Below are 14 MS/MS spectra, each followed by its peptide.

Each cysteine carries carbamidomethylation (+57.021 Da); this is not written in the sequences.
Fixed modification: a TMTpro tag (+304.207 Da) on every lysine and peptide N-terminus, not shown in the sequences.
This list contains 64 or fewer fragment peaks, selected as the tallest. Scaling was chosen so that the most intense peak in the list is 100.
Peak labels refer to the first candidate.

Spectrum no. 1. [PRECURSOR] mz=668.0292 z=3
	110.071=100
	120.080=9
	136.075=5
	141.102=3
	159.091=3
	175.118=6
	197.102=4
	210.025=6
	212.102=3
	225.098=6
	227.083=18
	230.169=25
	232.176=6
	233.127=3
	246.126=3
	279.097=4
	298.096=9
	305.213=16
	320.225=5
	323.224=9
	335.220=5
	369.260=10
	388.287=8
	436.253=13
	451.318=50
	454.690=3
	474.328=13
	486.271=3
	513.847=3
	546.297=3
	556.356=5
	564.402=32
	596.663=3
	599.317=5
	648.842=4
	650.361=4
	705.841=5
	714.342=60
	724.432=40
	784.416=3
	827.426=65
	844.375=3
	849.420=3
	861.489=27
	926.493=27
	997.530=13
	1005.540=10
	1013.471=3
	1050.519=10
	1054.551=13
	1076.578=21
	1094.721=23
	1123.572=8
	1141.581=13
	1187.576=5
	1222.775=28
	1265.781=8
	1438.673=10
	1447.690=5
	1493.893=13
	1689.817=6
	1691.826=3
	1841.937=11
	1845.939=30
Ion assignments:
- 451.318: y1
- 564.402: y2
- 724.432: y3
- 861.489: y4
- 1005.540: y6
- 1076.578: y7
- 436.253: b1
- 599.317: b2
- 714.342: b3
- 827.426: b4
- 926.493: b5
- 997.530: b6
- 1054.551: b7
- 1141.581: b8
- 1438.673: b10
- 1123.572: b8-H2O
- 197.102: internal SH-CO
- 225.098: internal SH
- 279.097: internal YD
- 298.096: internal HC
- 110.071: imm(H)
- 136.075: imm(Y)
- 305.213: cleaved tag
Match: MYDLVAGSHCLK [confident]
Theoretical neutral mass: 2001.0673 Da
Share of listed intensity explained: 63%

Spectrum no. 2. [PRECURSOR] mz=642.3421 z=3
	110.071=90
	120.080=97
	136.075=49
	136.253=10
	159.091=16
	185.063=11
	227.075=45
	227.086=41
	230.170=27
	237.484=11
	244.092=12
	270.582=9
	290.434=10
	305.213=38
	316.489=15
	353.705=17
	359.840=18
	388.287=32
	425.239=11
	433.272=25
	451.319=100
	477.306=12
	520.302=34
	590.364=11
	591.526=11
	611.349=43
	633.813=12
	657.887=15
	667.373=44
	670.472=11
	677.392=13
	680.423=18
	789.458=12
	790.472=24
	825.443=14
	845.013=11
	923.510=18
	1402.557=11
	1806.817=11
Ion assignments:
- 451.319: y1
- 611.349: y2
- 825.443: y4
- 520.302: b2
- 667.373: b3
- 120.080: imm(F)
- 305.213: cleaved tag
Match: TNFFGTQDVCK [confident]
Theoretical neutral mass: 1924.0010 Da
Share of listed intensity explained: 37%

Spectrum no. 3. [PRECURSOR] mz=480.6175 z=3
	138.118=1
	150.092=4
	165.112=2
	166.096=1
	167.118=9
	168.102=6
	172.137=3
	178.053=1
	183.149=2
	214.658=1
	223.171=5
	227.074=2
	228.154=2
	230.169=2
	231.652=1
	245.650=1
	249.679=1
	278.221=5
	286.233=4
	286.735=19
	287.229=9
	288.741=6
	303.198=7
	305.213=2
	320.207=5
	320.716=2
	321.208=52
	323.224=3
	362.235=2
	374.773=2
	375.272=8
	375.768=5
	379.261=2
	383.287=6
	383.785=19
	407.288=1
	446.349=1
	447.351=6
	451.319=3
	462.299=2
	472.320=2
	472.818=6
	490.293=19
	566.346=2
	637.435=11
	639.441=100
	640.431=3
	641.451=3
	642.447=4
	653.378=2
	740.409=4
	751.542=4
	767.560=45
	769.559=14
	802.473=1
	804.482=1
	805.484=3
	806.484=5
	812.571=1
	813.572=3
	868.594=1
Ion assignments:
- 451.319: y1
- 566.346: y2
- 653.378: y3
- 740.409: y4
- 362.235: b1
- 490.293: b2
- 462.299: a2
- 305.213: cleaved tag
Match: GQPLSSDK [probable]
Theoretical neutral mass: 1438.8277 Da
Share of listed intensity explained: 8%

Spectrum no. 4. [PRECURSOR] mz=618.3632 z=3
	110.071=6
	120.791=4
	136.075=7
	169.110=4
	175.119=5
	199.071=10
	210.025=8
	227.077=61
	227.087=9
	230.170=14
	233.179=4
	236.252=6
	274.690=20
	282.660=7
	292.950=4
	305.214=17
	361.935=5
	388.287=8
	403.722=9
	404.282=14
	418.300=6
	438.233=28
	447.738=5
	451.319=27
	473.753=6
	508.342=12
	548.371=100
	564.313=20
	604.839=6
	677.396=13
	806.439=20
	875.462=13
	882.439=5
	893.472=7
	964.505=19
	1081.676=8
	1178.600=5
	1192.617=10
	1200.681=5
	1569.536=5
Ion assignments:
- 451.319: y1
- 548.371: y2
- 274.690: y2 2+
- 404.282: b1
- 564.313: b2
- 677.396: b3
- 806.439: b4
- 893.472: b5
- 964.505: b6
- 1192.617: b8
- 875.462: b5-H2O
- 305.214: cleaved tag
Match: VCLESAVELPK [confident]
Theoretical neutral mass: 1852.0625 Da
Share of listed intensity explained: 51%
From protein: Lys-63-specific deubiquitinase BRCC36 (Brcc3, B2RYM5)
Protein's organism: Rattus norvegicus

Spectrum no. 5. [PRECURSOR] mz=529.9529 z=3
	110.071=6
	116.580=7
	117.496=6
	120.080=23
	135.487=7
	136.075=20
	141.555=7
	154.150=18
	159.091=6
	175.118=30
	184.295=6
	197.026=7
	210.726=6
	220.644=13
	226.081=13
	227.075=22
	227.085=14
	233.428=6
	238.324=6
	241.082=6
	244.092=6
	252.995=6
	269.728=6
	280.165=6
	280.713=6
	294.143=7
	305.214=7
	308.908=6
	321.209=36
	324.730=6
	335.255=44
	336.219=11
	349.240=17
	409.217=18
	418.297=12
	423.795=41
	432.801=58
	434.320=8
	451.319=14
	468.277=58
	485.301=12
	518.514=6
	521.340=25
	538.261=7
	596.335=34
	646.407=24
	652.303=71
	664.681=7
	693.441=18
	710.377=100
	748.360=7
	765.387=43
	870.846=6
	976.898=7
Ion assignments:
- 175.118: y1
- 409.217: y3
- 538.261: y4
- 652.303: y5
- 765.387: y6
- 468.277: b1
- 596.335: b2
- 710.377: b3
- 748.360: y6-NH3
- 226.081: internal NE-H2O
- 244.092: internal NE
- 120.080: imm(F)
- 136.075: imm(Y)
- 305.214: cleaved tag
Match: YQNLLNEFSR [confident]
Theoretical neutral mass: 1586.8377 Da
Share of listed intensity explained: 45%
From protein: Unconventional myosin-Va (Myo5a, Q9QYF3)
Protein's organism: Rattus norvegicus

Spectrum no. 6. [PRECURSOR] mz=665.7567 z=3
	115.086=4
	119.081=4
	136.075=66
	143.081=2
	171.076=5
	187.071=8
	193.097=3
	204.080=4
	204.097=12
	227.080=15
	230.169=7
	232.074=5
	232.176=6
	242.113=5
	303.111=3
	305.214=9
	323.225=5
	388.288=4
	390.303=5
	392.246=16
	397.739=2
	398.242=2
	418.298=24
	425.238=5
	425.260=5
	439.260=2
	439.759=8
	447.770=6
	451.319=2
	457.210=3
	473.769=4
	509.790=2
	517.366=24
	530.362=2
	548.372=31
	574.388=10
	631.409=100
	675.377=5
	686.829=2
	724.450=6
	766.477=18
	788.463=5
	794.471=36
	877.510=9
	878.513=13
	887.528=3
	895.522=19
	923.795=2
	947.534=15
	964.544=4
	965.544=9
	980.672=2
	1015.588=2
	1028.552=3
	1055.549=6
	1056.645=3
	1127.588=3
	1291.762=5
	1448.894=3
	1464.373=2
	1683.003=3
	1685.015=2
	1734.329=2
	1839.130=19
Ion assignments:
- 451.319: y1
- 548.372: y2
- 980.672: y3
- 392.246: b1
- 675.377: b3
- 788.463: b4
- 887.528: b5
- 1015.588: b6
- 724.450: b7 2+
- 530.362: y2-H2O
- 305.214: cleaved tag
Match: SPWLVQKPK [probable]
Theoretical neutral mass: 1994.2499 Da
Share of listed intensity explained: 13%

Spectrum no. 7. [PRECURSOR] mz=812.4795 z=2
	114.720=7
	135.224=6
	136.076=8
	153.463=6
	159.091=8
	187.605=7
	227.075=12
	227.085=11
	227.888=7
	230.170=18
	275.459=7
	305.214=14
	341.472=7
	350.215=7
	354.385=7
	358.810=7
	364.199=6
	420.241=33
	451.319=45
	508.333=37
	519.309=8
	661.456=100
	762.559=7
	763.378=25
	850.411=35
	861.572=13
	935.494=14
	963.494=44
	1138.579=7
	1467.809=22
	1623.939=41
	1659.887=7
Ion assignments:
- 451.319: y1
- 661.456: y3
- 861.572: y5
- 420.241: b1
- 519.309: b2
- 763.378: b4
- 850.411: b5
- 963.494: b6
- 935.494: a6
- 1623.939: prec
- 305.214: cleaved tag
Match: DVEDSLPIK [confident]
Theoretical neutral mass: 1622.9376 Da
Share of listed intensity explained: 64%
From protein: Protein SON (Son, F1MAQ7)
Protein's organism: Rattus norvegicus

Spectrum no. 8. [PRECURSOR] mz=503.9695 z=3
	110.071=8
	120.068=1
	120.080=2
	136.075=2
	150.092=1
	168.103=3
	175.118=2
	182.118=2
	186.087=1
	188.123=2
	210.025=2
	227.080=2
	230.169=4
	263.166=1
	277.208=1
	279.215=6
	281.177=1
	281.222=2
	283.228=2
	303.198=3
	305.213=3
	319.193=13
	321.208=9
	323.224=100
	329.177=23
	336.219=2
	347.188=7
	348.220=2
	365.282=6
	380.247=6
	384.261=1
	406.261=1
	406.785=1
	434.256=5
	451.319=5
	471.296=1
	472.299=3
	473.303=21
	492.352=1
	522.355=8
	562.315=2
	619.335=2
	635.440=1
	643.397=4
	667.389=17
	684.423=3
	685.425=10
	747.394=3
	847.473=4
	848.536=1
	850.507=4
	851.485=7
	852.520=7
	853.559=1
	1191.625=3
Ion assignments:
- 451.319: y1
- 522.355: y2
- 635.440: y3
- 434.256: b1
- 562.315: b2
- 619.335: b3
- 747.394: b4
- 406.261: a1
- 305.213: cleaved tag
Match: EQGQQLAK [probable]
Theoretical neutral mass: 1508.8808 Da
Share of listed intensity explained: 9%
From protein: Ras-related protein Rab-15 (Rab15, P35289)
Protein's organism: Rattus norvegicus

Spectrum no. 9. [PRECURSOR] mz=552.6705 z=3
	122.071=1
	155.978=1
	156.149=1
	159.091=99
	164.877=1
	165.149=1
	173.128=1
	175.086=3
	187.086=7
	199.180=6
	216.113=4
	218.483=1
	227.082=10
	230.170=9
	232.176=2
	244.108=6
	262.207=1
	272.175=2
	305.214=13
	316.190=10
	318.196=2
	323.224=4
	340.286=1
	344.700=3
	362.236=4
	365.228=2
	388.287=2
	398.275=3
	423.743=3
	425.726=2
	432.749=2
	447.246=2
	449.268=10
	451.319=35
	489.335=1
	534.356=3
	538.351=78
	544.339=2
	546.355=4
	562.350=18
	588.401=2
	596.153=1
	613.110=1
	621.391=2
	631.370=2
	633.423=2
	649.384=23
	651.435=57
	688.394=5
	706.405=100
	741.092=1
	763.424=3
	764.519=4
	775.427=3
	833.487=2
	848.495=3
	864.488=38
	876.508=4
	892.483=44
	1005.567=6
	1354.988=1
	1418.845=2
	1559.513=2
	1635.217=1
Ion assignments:
- 451.319: y1
- 538.351: y2
- 651.435: y3
- 764.519: y4
- 362.236: b1
- 449.268: b2
- 562.350: b3
- 649.384: b4
- 706.405: b5
- 892.483: b6
- 1005.567: b7
- 633.423: y3-H2O
- 544.339: b3-H2O
- 631.370: b4-H2O
- 688.394: b5-H2O
- 534.356: a3
- 621.391: a4
- 864.488: a6
- 216.113: internal GW-CO
- 244.108: internal GW
- 159.091: imm(W)
- 305.214: cleaved tag
Match: GSLSGWILSK [confident]
Theoretical neutral mass: 1654.9903 Da
Share of listed intensity explained: 83%
From protein: Calnexin (Canx, P35565)
Protein's organism: Rattus norvegicus

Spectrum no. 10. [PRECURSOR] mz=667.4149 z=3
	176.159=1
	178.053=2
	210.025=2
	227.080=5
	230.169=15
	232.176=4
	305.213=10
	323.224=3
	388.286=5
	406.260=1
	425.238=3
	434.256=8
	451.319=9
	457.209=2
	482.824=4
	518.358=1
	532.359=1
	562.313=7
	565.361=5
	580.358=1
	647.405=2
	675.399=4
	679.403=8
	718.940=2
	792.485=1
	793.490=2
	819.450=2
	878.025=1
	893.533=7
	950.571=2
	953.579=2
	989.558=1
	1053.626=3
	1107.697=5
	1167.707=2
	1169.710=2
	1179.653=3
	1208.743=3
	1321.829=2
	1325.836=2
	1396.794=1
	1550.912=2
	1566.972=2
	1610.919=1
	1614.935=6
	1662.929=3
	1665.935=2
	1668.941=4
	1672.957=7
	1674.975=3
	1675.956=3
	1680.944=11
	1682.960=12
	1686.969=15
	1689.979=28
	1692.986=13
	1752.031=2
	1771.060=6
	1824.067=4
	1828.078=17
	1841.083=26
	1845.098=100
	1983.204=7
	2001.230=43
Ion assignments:
- 451.319: y1
- 565.361: y2
- 679.403: y3
- 792.485: y4
- 893.533: y5
- 1325.836: y6
- 1566.972: y8
- 434.256: b1
- 562.313: b2
- 675.399: b3
- 1107.697: b4
- 1208.743: b5
- 1321.829: b6
- 406.260: a1
- 647.405: a3
- 305.213: cleaved tag
Match: EQIKTLNNK [probable]
Theoretical neutral mass: 1999.2248 Da
Share of listed intensity explained: 17%

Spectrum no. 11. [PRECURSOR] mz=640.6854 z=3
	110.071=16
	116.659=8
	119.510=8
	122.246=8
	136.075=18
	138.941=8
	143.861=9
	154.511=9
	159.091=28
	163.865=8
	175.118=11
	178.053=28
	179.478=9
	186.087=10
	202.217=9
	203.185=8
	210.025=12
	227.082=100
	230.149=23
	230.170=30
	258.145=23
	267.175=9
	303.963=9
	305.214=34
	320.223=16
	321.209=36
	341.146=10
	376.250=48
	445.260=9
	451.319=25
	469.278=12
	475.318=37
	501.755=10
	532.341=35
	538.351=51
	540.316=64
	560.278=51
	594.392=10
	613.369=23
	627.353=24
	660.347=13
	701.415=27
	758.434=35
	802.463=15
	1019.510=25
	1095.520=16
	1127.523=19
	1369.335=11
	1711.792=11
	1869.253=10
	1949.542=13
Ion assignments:
- 451.319: y1
- 538.351: y2
- 701.415: y3
- 802.463: y4
- 376.250: b1
- 475.318: b2
- 532.341: b3
- 758.434: b5
- 1019.510: b7
- 341.146: internal PEN
- 136.075: imm(Y)
- 305.214: cleaved tag
Match: AVGPENM[Oxidation]VTYSK [confident]
Theoretical neutral mass: 1919.0319 Da
Share of listed intensity explained: 33%
From protein: OX-2 membrane glycoprotein (Cd200, P04218)
Protein's organism: Rattus norvegicus

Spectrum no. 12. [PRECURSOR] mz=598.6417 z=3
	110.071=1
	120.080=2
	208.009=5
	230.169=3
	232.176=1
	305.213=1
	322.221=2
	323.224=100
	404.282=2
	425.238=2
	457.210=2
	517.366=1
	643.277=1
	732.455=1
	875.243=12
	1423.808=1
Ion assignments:
- 643.277: y5
- 404.282: b1
- 517.366: b2
- 732.455: b4
- 110.071: imm(H)
- 120.080: imm(F)
- 305.213: cleaved tag
Match: VITNFNSAHDTDR [probable]
Theoretical neutral mass: 1792.9029 Da
Share of listed intensity explained: 7%
From protein: Protein-glutamine gamma-glutamyltransferase E (Tgm3, D4A5U3)
Protein's organism: Rattus norvegicus

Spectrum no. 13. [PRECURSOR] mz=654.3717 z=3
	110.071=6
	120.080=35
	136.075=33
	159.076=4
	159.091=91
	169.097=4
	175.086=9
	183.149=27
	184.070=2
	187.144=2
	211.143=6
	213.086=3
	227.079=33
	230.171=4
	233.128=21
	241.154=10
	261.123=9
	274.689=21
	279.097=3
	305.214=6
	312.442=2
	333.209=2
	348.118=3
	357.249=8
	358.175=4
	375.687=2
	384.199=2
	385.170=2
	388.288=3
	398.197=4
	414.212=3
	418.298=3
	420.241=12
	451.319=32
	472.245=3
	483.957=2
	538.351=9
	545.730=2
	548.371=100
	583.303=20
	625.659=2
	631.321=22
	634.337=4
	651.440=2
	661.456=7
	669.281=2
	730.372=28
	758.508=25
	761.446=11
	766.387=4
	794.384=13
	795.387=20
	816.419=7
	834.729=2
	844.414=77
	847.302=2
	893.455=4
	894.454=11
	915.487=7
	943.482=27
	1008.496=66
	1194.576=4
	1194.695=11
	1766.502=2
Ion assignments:
- 451.319: y1
- 548.371: y2
- 274.689: y2 2+
- 661.456: y3
- 758.508: y4
- 420.241: b1
- 583.303: b2
- 730.372: b3
- 844.414: b4
- 943.482: b5
- 816.419: a4
- 915.487: a5
- 183.149: internal PL-CO
- 211.143: internal PL
- 233.128: internal PY-CO
- 261.123: internal PY
- 358.175: internal PYP
- 120.080: imm(F)
- 136.075: imm(Y)
- 305.214: cleaved tag
Match: DYFNVPYPLPK [confident]
Theoretical neutral mass: 1960.0955 Da
Share of listed intensity explained: 55%
From protein: Aminopeptidase (Npepps, F1M9V7)
Protein's organism: Rattus norvegicus

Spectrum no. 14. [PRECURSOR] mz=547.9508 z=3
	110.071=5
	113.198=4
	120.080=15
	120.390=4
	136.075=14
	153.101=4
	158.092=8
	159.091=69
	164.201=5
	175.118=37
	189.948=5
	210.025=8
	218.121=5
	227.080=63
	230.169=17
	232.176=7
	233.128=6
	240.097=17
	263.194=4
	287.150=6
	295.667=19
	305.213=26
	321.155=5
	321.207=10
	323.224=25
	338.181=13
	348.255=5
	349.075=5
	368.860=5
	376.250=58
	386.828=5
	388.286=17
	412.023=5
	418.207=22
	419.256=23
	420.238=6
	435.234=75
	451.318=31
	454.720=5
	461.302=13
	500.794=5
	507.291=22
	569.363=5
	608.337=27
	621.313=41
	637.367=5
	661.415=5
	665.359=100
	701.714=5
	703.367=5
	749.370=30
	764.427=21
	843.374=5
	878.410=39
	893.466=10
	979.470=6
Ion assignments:
- 175.118: y1
- 338.181: y2
- 435.234: y3
- 218.121: y3 2+
- 621.313: y4
- 749.370: y5
- 878.410: y6
- 376.250: b1
- 507.291: b2
- 608.337: b3
- 665.359: b4
- 764.427: b5
- 893.466: b6
- 158.092: y1-NH3
- 321.155: y2-NH3
- 418.207: y3-NH3
- 348.255: a1
- 637.367: a4
- 136.075: imm(Y)
- 159.091: imm(W)
- 305.213: cleaved tag
Match: AMTGVEQWPYR [confident]
Theoretical neutral mass: 1640.8306 Da
Share of listed intensity explained: 63%
From protein: T-complex protein 1 subunit gamma (Cct3, Q6P502)
Protein's organism: Rattus norvegicus

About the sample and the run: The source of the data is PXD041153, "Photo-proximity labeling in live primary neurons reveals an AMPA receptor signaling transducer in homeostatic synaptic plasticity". Sample: Rattus norvegicus. Photo-proximity labeling with antibody-conjugated flavin photocatalysts was used in live primary rat neurons to biotinylate and recover proteins near the GluA1 subunit of AMPA receptors. Enriched proteins were quantified by TMT multiplexed proteomics to find interactors, leading to a calcium sensor involved in homeostatic plasticity. Cleaved with trypsin. Run on Orbitrap Exploris 480. Peaks come from MaxQuant's processed lists, in which most multiply charged fragments are given as 1+.